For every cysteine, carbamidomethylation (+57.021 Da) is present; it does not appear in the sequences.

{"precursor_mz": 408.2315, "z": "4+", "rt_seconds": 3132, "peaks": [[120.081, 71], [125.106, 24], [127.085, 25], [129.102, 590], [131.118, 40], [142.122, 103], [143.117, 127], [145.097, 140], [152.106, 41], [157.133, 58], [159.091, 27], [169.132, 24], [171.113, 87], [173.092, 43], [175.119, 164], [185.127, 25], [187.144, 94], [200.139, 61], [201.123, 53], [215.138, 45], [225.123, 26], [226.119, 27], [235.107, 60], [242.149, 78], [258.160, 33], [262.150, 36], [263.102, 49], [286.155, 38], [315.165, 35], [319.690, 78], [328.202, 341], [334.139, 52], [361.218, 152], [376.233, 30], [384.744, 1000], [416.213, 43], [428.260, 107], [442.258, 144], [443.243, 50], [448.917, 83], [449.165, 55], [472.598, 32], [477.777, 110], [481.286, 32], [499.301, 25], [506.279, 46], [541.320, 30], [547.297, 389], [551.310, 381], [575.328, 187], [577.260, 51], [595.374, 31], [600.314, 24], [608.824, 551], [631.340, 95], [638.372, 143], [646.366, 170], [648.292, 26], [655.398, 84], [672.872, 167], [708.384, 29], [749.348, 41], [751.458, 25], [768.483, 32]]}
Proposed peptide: LTAKDFADIPNLRR
Match confidence: high
Close rivals: none close
Formula: C72H120N22O21 | Share of listed intensity explained: 61% | Backbone bonds with an ion: 10 of 13 | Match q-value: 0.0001 | Protein's organism: Homo sapiens | Neutral mass: 1628.897 Da
Peak annotations:
| m/z | ion |
|---|---|
| 175.119 | y1 |
| 655.398 | y5 |
| 328.202 | y5++ |
| 768.483 | y6 |
| 384.744 | y6++ |
| 442.258 | y7++ |
| 477.777 | y8++ |
| 551.310 | y9++ |
| 608.824 | y10++ |
| 672.872 | y11++ |
| 448.917 | y11+++ |
| 708.384 | y12++ |
| 472.598 | y12+++ |
| 506.279 | y13+++ |
| 215.138 | b2 |
| 541.320 | y4-NH3 |
| 638.372 | y5-NH3 |
| 319.690 | y5-NH3++ |
| 751.458 | y6-NH3 |
| 376.233 | y6-NH3++ |
| 600.314 | y10-NH3++ |
| 187.144 | a2 |
| 145.097 | int. TA-CO |
| 173.092 | int. TA |
| 200.139 | int. AK |
| 235.107 | int. DF-CO |
| 263.102 | int. DF |
| 315.165 | int. AKD |
| 334.139 | int. DFA |
| 416.213 | int. TAKD |
| 449.165 | int. DFAD |
| 481.286 | int. PNLR |
| 120.081 | imm F |

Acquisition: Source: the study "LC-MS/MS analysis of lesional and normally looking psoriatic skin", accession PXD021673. In terms of species, the sample is from Homo sapiens. Conditions of this sample: material: healthy skin; clinical group: healthy volunteer. The peptides come from proteins digested with trypsin. Note that the data were acquired on Q Exactive with HCD fragmentation.